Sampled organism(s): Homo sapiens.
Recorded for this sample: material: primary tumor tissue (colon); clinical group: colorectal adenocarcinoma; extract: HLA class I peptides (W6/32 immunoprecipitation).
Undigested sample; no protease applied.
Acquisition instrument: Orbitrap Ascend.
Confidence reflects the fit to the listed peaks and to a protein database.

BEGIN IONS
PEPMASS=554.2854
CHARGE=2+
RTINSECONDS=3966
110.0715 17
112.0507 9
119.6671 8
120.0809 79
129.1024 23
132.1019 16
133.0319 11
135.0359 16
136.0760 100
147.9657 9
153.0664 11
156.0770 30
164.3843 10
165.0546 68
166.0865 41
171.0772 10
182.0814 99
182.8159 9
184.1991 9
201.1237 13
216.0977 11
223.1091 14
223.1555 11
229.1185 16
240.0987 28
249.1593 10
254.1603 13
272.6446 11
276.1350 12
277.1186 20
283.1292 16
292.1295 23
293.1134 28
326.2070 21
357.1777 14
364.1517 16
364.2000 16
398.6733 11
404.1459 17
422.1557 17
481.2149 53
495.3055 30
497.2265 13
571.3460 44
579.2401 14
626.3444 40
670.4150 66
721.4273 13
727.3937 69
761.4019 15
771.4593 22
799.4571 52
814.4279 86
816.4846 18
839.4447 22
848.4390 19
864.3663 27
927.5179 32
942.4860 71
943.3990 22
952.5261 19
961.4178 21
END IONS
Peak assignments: b7 814.4279; imm(F) 120.0809; b8 942.4860; b6 727.3937; y1 166.0865; b5 626.3444; b4 495.3055; y2-NH3 277.1186; y3-NH3 364.1517; b6²⁺ 364.2000; b2 254.1603; y2-H2O 276.1350
Ranked matches:
1. RPQLMTSQF (99%)
Elemental formula: C48H78N14O14S
Precursor mass error: +1.8 ppm
Matched intensity: 29%
Cleavages seen: 6 of 8
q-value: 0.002
Protein match: Protein zer-1 homolog (ZER1, Q7Z7L7)
Protein positions: 605-613
Organism: Homo sapiens
Neutral mass: 1106.556 Da
Order taken from the database: R1-P2, Q3-L4
Probable second peptide in the scan: KSELLVEQY (2+, m/z 554.80): y1 182.0814; b5 571.3460; b6 670.4150; b7 799.4571; b8 927.5179